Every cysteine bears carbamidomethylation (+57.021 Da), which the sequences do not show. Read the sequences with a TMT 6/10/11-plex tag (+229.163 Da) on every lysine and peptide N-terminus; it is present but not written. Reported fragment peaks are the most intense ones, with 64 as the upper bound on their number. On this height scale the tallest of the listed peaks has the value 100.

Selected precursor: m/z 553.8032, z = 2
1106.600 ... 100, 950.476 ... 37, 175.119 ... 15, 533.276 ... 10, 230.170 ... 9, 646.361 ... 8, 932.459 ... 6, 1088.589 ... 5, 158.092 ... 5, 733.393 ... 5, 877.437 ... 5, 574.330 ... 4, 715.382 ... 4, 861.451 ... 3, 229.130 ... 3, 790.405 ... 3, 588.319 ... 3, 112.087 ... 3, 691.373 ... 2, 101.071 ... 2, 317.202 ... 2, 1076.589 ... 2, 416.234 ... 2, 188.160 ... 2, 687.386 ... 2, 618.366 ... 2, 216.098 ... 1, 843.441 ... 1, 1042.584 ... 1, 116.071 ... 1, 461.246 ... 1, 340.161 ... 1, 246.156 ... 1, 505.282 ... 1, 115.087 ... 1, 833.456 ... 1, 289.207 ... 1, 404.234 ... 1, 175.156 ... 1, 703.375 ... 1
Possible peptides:
* SSELSQAR: almost certain
Chemical formula: C42[13C]4H80N13[15N]O17 | Calculated monoisotopic mass: 1105.5930 Da | Precursor error: -1.1 ppm | Matched intensity: 72% | Bonds covered: 7 of 7 | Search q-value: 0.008 | Protein: Ezrin (EZR, P15311) | Protein positions: 535-542 | Specificity: one end was not made by the enzyme | Order not shown by the fragments: none
Peaks accounted for: 101.071: Q immonium; 112.087: R-NH3 immonium; 158.092: y1-NH3; 175.119: y1; 229.130: y2-NH3; 230.170: intact tag; 246.156: y2; 289.207: a1; 317.202: b1; 404.234: b2; 461.246: y4; 505.282: a3; 533.276: b3; 574.330: y5; 618.366: a4; 646.361: b4; 703.375: y6; 715.382: b5-H2O; 733.393: b5; 790.405: y7; 833.456: a6; 843.441: b6-H2O; 861.451: b6; 1106.600: prec

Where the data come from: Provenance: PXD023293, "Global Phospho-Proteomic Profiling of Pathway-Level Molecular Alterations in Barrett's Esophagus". Taxon: Homo sapiens. Conditions of this sample: material: esophageal biopsy; multiplexed: Barrett's esophagus, paired adjacent normal and non-Barrett's control biopsies. The digestion used trypsin. Instrument = Q Exactive HF-X. Charge deconvolution was applied to those fragments whose charge was readable.